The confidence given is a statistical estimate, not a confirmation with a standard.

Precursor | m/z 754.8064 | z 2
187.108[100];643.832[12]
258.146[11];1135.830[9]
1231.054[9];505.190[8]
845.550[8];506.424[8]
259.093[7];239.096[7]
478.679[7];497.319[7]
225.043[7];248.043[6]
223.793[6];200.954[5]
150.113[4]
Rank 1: STSNDVAMEEEEPA (prob. 60%); alternatively something unlisted (prob. 40%)
Precursor neutral mass: 1507.598 Da
Fragment annotation:
| m/z | ion |
|---|---|
| 187.11 | y2 |
| 259.09 | EE internal |
| 505.19 | b5 |

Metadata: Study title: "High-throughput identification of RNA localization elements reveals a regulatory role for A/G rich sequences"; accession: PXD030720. Origin (species): Mus musculus. Sample details: material: RNA pull-down eluate from differentiated neuronal cell lysate; extract: desthiobiotinylated RNA affinity purification. Protein digestion was performed with trypsin. These spectra were measured on Q Exactive HF. Multiply charged fragments may be listed at their singly charged m/z, since the data were charge-deconvoluted.